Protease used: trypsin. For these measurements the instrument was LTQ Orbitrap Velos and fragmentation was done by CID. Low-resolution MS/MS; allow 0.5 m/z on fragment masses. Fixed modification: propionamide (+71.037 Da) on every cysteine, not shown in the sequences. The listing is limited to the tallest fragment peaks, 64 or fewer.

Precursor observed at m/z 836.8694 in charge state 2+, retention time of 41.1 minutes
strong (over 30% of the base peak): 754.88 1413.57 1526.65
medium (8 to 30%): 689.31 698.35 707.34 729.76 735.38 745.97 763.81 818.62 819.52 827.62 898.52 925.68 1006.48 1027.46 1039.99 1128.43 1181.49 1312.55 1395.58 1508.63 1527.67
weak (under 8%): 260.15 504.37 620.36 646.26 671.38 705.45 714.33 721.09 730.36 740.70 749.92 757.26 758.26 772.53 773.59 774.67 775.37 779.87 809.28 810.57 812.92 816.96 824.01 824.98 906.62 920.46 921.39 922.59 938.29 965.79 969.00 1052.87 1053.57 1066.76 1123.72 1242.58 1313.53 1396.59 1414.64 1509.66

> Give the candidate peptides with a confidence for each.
{"DVSENTEYDKMTIQ": 0.99}

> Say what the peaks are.
y2 at 260.15; y5 at 620.36; y6 at 735.38; y7 at 898.52; y8 at 1027.46; y9 at 1128.43; y10 at 1242.58; y12 2+ at 729.76; b6 at 646.26; b7 at 775.37; b8 at 938.29; b10 at 1181.49; b11 at 1312.55; b12 at 1413.57; b12 2+ at 707.34; b13 at 1526.65; b13 2+ at 763.81; b7-H2O at 757.26; b8-H2O at 920.46; b8-NH3 at 921.39; b12-H2O at 1395.58; b12-H2O 2+ at 698.35; b13-H2O at 1508.63; b13-H2O 2+ at 754.88; p-H2O 2+ at 827.62; b11 isotope at 1313.53; b12 isotope at 1414.64; b13 isotope at 1527.67

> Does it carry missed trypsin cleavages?
1: after K10.

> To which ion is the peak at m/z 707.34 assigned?
Assignment for m/z 707.34: b12 2+, i.e. the first 12 residues (DVSENTEYDKMT), charge 2+.